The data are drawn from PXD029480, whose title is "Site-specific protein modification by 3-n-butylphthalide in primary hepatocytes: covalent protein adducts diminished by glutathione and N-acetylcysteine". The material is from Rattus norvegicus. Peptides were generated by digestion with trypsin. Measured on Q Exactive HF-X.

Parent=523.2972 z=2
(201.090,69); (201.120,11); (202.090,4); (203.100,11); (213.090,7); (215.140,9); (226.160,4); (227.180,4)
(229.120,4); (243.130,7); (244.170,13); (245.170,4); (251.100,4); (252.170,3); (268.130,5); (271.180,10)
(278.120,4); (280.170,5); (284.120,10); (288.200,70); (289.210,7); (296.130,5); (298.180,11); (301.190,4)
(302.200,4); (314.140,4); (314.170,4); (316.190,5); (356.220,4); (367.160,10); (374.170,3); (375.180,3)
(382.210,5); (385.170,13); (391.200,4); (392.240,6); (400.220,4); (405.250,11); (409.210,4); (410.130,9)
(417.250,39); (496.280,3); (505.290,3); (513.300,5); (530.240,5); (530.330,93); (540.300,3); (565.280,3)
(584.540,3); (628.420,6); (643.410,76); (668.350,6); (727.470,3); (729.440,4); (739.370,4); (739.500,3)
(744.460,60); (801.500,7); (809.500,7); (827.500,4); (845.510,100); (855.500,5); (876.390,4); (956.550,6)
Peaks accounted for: 288.200 y2; 417.250 y3; 530.330 y4; 643.410 y5; 744.460 y6; 845.510 y7; 201.090 b2; 271.180 y2-NH3; 400.220 y3-NH3; 513.300 y4-NH3; 827.500 y7-H2O; 956.550 y8-H2O; 284.120 b3-H2O; 385.170 b4-H2O; 215.140 internal TL; 356.220 internal LLE
First choice: AETTLLELR, probability 99%
Mods: none
Molecular formula: C45H80N12O16
Monoisotopic mass: 1044.5815 Da
Mass error: -1.6 ppm
Intensity explained: 69%
Backbone bonds with an ion: 6 of 8
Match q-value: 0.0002
Protein match: Keratin, type I cytoskeletal 18 (Krt18, Q5BJY9)
Location: 285-293
Stretches of unproven order: A1-E2, L8-R9